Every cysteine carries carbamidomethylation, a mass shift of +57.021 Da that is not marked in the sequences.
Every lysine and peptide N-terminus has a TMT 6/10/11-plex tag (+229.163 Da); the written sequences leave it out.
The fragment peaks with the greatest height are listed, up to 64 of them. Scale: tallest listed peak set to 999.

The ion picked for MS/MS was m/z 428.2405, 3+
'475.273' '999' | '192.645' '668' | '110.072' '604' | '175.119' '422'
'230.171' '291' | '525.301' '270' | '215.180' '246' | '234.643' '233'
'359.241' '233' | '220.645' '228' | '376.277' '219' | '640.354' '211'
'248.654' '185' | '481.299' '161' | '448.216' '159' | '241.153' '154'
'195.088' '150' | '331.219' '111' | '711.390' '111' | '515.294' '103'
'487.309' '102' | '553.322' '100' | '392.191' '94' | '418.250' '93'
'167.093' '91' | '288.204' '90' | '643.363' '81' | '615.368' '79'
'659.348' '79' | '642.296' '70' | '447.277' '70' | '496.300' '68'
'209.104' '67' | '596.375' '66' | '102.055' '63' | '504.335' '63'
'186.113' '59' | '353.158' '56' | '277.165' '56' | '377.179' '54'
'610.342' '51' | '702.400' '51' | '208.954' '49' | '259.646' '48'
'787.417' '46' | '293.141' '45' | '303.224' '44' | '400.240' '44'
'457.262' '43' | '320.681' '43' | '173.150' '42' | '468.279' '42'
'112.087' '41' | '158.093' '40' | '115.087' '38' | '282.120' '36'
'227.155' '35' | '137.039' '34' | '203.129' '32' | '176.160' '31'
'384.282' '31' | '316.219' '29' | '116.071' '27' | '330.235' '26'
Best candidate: TSGPASGHALR [99%]
Elemental formula: C51[13C]4H92N17[15N]O17; Theoretical neutral mass: 1281.6992 Da; Precursor mass error: +0.3 ppm; Backbone bonds with an ion: 10 of 10; Protein: 5-taurinomethyluridine-[tRNA] synthase subunit GTPB3, mitochondrial (GTPBP3, Q969Y2); Species: Homo sapiens; Order not fixed by the main ion series: none
Assigned peaks: b3 475.273, Imm-H 110.072, y1 175.119, intact tag 230.171, y3 359.241, y6 640.354, y4^2+ 248.654, int(GH) 195.088, b1 331.219, y7 711.390, y5 553.322, b2 418.250, int(GH-28) 167.093, y2 288.204, b5 643.363, a5 615.368, a3 447.277, y4 496.300, int(HA) 209.104, int(ASGH) 353.158, y5^2+ 277.165, b7 787.417, a1 303.224, b2-18 400.240, b3-18 457.262, y6^2+ 320.681, Imm-R-17 112.087, y1-17 158.093, int(SGH) 282.120

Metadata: The sample was sourced from Homo sapiens. Sample details: strain: iPSC line with NKX2-1 GFP and SFTPC tdTomato reporters; material: iPSC-derived alveolar epithelial type 2 cells; genotype: doxycycline-inducible KRAS G12D in AAVS1; extract: whole proteome; tmt mix: doxycycline vs vehicle. Proteolysis was carried out with trypsin. Acquisition instrument: Q Exactive HF-X. These are deconvoluted peaks, so an ion of higher charge, the precursor included, can appear at its 1+ m/z.